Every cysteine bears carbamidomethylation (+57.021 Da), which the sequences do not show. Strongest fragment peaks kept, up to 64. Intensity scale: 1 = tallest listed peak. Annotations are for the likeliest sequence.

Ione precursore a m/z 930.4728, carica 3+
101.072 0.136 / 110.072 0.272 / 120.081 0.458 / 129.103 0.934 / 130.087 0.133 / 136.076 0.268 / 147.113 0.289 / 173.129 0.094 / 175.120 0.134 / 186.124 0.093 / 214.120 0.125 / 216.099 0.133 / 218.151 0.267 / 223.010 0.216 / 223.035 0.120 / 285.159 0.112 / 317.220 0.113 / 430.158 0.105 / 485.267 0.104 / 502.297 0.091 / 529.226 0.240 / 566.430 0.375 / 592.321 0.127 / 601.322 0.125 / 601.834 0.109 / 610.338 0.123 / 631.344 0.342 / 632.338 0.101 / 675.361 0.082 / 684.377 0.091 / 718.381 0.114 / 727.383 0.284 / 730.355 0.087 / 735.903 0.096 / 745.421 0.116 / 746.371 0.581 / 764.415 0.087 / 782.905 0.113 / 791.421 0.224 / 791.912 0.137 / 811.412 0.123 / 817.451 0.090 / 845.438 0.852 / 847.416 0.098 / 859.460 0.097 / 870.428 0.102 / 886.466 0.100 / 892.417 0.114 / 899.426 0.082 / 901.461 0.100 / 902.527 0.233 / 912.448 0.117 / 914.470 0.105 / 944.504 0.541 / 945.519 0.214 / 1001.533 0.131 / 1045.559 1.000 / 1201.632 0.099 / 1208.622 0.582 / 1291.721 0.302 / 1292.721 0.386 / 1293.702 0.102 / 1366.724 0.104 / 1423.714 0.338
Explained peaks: 147.113 is y1 +K, 218.151 is y2 +A, 317.220 is y3 +V, 502.297 is y5 +NA, 631.344 is y6 +E, 746.371 is y7 +D, 845.438 is y8 +V, 944.504 is y9 +V, 1045.559 is y10 +T, 1208.622 is y11 +Y, 1423.714 is y13 +SQ, 610.338 is b11++, 1366.724 is b12 +F, 727.383 is b13++ +S, 791.421 is b14++ +Q, 129.103 is y1-H2O, 130.087 is y1-NH3, 485.267 is y5-NH3, 601.322 is b11-H2O++, 675.361 is b12-NH3++, 718.381 is b13-H2O++, 782.905 is b14-NH3++, 914.470 is b16-H2O++, 216.099 is internal-SQ, 285.159 is internal-NAV, 430.158 is internal-DENA, 745.421 is internal-PIHHFL, 101.072 is Q immonium, 110.072 is H immonium, 120.081 is F immonium, 136.076 is Y immonium
Top candidate: KPIHHFLGTSTFSQYTVVDENAVAK
Confidence: 0.90
Could also be: none
PTMs: none
Molecular formula: C127H193N33O38
Monoisotopic mass: 2788.4184 Da

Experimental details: The biological source of the sample is Homo sapiens. The sample: material: liver tissue; method: LC-MS/MS, Q Exactive HF. Note that fragmentation was by HCD.